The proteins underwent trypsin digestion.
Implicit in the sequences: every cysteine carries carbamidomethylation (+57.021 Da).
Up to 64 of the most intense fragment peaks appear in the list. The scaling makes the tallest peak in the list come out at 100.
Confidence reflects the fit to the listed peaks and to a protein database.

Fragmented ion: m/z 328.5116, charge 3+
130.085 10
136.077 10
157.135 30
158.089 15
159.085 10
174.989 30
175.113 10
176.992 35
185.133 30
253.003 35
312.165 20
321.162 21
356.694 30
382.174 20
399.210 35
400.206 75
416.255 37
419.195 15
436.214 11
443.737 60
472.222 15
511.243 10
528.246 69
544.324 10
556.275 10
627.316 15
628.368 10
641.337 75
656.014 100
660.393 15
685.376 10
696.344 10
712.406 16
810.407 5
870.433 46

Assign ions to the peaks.
m/z 175.113: y1
m/z 399.210: y3
m/z 528.246: y4
m/z 641.337: y5
m/z 321.162: y5++
m/z 356.694: y6++
m/z 400.206: y7++
m/z 870.433: y8
m/z 185.133: b2
m/z 158.089: y1-NH3
m/z 382.174: y3-NH3
m/z 511.243: y4-NH3
m/z 312.165: y5-H2O++
m/z 157.135: a2

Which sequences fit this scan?
LASALESHR (0.99)